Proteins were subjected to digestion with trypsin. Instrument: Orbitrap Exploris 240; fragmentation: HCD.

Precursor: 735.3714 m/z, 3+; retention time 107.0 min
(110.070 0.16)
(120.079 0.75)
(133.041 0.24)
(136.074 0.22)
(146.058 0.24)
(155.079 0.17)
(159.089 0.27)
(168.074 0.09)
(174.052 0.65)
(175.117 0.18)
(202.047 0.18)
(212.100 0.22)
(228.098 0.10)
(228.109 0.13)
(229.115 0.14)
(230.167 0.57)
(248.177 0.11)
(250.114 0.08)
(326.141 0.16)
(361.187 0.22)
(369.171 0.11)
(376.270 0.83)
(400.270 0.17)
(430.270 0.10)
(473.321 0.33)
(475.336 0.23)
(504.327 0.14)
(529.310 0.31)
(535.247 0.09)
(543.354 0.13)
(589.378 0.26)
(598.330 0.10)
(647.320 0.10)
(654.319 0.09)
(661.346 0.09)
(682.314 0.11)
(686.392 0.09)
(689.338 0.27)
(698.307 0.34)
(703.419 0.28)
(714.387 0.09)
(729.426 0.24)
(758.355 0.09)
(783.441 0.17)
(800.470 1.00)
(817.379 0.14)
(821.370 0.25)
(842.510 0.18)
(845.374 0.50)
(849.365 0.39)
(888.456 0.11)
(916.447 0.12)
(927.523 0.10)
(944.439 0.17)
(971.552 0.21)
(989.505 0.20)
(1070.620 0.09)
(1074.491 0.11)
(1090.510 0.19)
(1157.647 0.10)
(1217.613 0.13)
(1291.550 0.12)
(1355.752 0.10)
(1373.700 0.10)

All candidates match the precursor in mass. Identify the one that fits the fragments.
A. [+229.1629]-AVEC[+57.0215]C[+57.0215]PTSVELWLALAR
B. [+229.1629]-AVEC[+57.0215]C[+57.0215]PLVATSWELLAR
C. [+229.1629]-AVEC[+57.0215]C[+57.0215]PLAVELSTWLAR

(A)

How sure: strong, 90%
Peak assignments:
133.041 immonium C(cam)
159.089 immonium W
175.117 y1+
230.167 cleaved tag
400.270 b2+
430.270 y4+
529.310 b3+
543.354 y5+
661.346 a4+
689.338 b4+
729.426 y6+
821.370 a5+
842.510 y7+
849.365 b5+
971.552 y8+
1070.620 y9+
1157.647 y10+
1355.752 y12+